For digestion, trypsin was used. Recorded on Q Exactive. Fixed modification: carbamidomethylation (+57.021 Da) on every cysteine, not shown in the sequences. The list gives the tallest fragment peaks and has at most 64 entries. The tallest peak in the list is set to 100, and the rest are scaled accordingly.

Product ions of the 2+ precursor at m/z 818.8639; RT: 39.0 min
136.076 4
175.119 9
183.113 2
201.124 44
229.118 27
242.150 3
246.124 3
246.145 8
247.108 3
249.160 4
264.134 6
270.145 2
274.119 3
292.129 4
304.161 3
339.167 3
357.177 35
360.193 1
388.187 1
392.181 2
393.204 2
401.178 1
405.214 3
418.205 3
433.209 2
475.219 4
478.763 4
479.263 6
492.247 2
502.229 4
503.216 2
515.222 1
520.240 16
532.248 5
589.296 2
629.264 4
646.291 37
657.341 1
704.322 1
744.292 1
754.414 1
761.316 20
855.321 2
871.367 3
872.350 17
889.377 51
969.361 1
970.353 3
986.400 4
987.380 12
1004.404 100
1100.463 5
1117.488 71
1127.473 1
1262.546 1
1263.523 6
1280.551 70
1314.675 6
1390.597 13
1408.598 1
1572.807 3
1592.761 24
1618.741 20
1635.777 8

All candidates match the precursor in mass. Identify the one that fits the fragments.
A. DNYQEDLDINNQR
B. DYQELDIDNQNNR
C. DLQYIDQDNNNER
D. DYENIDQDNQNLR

Choose C, DLQYIDQDNNNER. The counts of b and y ions that match are 2 for A, 1 for B, 14 for C and 1 for D.

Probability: 0.99
Ion assignments: [(136.076, "immonium Y"), (175.119, "y1+"), (201.124, "a2+"), (229.118, "b2+"), (242.150, "int(LQ)"), (264.134, "int(QY-CO)"), (292.129, "int(QY)"), (304.161, "y2+"), (339.167, "b3-H2O+"), (357.177, "b3+"), (392.181, "int(YID)"), (401.178, "y3-NH3+"), (405.214, "int(LQY)"), (418.205, "y3+"), (492.247, "a4+"), (502.229, "b4-H2O+"), (503.216, "b4-NH3+"), (515.222, "y4-NH3+"), (520.240, "b4+"), (532.248, "y4+"), (629.264, "y5-NH3+"), (646.291, "y5+"), (744.292, "y6-NH3+"), (761.316, "y6+"), (871.367, "y7-H2O+"), (872.350, "y7-NH3+"), (889.377, "y7+"), (986.400, "y8-H2O+"), (987.380, "y8-NH3+"), (1004.404, "y8+"), (1100.463, "y9-NH3+"), (1117.488, "y9+"), (1262.546, "y10-H2O+"), (1263.523, "y10-NH3+"), (1280.551, "y10+"), (1390.597, "y11-H2O+"), (1408.598, "y11+")]